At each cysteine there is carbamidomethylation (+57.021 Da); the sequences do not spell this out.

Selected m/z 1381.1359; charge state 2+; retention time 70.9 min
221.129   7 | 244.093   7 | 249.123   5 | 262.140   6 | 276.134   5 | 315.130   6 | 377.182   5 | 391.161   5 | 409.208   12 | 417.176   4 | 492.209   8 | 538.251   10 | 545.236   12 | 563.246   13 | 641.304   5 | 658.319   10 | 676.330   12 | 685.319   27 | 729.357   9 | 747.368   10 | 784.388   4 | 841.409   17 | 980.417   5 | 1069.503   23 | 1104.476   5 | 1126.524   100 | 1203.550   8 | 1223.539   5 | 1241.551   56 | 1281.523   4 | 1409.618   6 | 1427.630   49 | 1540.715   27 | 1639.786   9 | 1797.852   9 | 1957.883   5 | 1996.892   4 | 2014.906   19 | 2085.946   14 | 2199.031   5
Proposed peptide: TFQDALAGCGTVIWN(deam)GPMGVFEFDK (0.99)
PTMs: deamidation on N15
Formula: C125H181N29O38S2
Cleavages seen: 20 of 24
Source protein: Phosphoglycerate kinase (pgk, P74421)
Organism: Synechocystis sp.
Residues whose order the peaks leave open: T1-F2, G10-T11, P17-M18, D24-K25
Fragment ions:
1126.52 y10
1241.55 y11
1427.63 y12
1540.72 y13
685.32 y5
1069.50 y9
2014.91 y18
841.41 y7
2085.95 y19
563.25 b5
676.33 b6
545.24 b5-18
409.21 y3
658.32 b6-18
747.37 b7
538.25 y4
1797.85 y16
729.36 b7-18
1639.79 y14
1203.55 b12-18
492.21 b4
244.09 int QD
221.13 a2
315.13 int QDA
262.14 y2
1409.62 y12-18
377.18 b3
391.16 int FQD
1104.48 b11-18
249.12 b2
2199.03 y20
1223.54 y11-18
1957.88 y17
276.13 int FQ
784.39 y6
1996.89 y18-18

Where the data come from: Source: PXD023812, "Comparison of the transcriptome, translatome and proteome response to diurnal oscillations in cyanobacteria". Taxonomy: Synechocystis sp. PCC 6803 substr. GT-I. Proteolysis was carried out with trypsin. MS/MS on Q Exactive HF, fragmentation by HCD.